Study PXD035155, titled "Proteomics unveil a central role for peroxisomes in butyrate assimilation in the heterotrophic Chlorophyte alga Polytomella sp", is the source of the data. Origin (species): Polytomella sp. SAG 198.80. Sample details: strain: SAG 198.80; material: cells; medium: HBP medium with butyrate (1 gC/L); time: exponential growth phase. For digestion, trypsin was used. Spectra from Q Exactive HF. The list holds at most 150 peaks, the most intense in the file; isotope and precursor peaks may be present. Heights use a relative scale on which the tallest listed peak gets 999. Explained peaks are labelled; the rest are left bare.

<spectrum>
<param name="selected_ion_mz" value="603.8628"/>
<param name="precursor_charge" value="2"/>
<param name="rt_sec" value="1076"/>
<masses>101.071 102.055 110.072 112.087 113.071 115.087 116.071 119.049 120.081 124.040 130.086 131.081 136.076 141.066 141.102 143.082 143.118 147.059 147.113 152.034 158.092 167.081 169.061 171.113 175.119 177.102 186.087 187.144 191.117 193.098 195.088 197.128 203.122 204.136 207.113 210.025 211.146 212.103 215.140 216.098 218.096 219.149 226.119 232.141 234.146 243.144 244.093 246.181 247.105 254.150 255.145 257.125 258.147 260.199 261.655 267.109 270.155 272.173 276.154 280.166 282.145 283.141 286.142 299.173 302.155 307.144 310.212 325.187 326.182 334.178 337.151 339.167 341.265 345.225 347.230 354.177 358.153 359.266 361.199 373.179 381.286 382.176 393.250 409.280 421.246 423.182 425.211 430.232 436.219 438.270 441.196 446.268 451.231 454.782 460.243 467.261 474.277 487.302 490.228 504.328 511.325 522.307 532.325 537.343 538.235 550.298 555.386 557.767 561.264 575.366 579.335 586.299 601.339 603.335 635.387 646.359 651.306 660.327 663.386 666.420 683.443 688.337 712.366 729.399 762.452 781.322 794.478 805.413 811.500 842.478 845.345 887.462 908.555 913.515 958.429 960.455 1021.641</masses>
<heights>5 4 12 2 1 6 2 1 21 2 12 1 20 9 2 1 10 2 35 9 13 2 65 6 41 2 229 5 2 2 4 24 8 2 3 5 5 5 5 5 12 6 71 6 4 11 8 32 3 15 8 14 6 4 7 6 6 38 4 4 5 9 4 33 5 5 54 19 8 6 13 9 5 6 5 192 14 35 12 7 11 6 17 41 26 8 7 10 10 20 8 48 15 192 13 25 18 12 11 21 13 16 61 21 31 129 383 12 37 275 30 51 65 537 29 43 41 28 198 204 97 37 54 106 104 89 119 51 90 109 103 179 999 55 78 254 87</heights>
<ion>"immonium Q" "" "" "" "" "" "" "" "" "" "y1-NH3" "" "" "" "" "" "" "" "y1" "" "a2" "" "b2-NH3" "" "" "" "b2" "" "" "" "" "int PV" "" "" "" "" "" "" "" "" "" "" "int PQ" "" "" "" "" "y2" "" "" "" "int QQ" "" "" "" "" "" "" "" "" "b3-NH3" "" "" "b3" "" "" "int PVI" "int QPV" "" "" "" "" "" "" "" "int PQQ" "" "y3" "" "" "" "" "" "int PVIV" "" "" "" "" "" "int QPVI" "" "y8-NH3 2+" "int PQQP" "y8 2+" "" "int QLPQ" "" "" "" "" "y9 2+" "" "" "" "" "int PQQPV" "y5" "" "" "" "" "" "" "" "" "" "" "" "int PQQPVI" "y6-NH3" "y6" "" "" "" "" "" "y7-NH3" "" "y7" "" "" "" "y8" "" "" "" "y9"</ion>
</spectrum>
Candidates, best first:
1. GQLPQQPVIVK (0.99)
Modified residues: none
Elemental formula: C55H95N15O15
Precursor mass error: -1.8 ppm
Intensity explained: 53%
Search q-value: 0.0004